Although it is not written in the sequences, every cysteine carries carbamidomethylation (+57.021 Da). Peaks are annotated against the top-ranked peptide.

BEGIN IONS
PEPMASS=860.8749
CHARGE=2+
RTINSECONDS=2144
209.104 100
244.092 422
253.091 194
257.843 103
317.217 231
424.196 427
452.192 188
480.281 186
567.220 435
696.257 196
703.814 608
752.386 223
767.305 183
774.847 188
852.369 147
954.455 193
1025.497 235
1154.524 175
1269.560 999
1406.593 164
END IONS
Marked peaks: 209.104 -> int(AH), 244.092 -> b(3)+, 253.091 -> int(HD), 317.217 -> y(3)+, 424.196 -> a(5)+, 452.192 -> b(5)+, 480.281 -> y(4)+, 567.220 -> b(6)+, 696.257 -> b(7)+, 703.814 -> y(13)++, 752.386 -> y(7)+, 767.305 -> b(8)+, 774.847 -> y(15)++, 852.369 -> precursor-NH3++, 954.455 -> y(9)+, 1025.497 -> y(10)+, 1154.524 -> y(11)+, 1269.560 -> y(12)+, 1406.593 -> y(13)+
Putative IDs:
1) GDAAHDEASDSGQYGLK (firm, 99%)
Mods: none; Formula: C70H105N21O30; Monoisotopic mass: 1719.7336 Da; Bonds covered: 10 of 16; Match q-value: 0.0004; Measured neutral mass: 1719.735 Da; Order not fixed by the main ion series: G1-D2, S9-D10, S11-Q13, G15-K17

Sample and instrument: Protein cleavage by trypsin. Instrument of acquisition: Q Exactive.